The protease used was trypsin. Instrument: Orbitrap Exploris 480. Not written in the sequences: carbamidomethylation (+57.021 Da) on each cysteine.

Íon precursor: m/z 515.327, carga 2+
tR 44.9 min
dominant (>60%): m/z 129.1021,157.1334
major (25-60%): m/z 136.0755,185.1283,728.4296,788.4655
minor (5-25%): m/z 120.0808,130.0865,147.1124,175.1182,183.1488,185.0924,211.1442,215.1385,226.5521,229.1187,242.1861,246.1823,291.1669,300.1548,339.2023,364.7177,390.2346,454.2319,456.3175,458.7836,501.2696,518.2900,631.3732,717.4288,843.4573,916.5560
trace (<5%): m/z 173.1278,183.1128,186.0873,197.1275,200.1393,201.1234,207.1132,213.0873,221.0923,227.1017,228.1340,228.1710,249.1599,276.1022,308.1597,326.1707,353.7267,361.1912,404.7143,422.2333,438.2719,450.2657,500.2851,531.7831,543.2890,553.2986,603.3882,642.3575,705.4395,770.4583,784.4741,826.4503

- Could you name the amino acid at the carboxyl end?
  It is lysine (K).

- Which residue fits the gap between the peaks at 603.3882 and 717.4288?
  Measured gap 114.0406 versus residue mass 114.0429: a match to asparagine (N).

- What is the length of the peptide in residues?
  It has 9 residues.

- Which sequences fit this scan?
  IKANFPLVK
Confidence: 99%

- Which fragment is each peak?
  {"120.0808": "immonium F", "129.1021": "y1-18", "130.0865": "y1-17", "147.1124": "y1", "228.1710": "y2-18", "242.1861": "b2", "246.1823": "y2", "450.2657": "y8-17(2+)", "456.3175": "y4", "458.7836": "y8(2+)", "603.3882": "y5", "717.4288": "y6", "784.4741": "b7", "788.4655": "y7", "916.5560": "y8"}